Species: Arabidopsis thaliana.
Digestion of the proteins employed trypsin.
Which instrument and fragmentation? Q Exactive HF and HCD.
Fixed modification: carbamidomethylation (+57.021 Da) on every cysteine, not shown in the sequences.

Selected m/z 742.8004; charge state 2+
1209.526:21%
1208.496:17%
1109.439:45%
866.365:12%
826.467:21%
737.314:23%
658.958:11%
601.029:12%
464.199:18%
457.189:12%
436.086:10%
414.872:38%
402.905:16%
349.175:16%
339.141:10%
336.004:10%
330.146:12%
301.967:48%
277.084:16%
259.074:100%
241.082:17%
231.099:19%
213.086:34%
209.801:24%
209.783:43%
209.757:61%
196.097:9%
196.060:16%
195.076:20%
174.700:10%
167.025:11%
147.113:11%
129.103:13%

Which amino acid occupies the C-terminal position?
Residue: lysine (K).

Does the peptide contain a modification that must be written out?
Modified: yes (oxidation on M2).

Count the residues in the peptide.
12 amino acid residues.

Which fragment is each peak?
y1 +K 147.113 | y3 +SD 349.175 | y4 +D 464.199 | y6 +CL 737.314 | y7 +E 866.365 | y9 +DQ 1109.439 | y10 +V 1208.496 | b2 +EM(ox) 277.084 | y1-H2O 129.103 | b2-CH4SO 213.086 | b2-H2O 259.074

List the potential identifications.
EM(ox)VDQECLDSDK (secure)

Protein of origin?
DUF7026 domain-containing protein (At5g64480, Q9FGE8), residues 174 to 185; it is shared, with other genes numbering 1.

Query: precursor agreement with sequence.
Against the calculated m/z of 742.7976, the error is +3.8 ppm.

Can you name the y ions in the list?
y1, y3, y4, y6, y7, y9 and y10.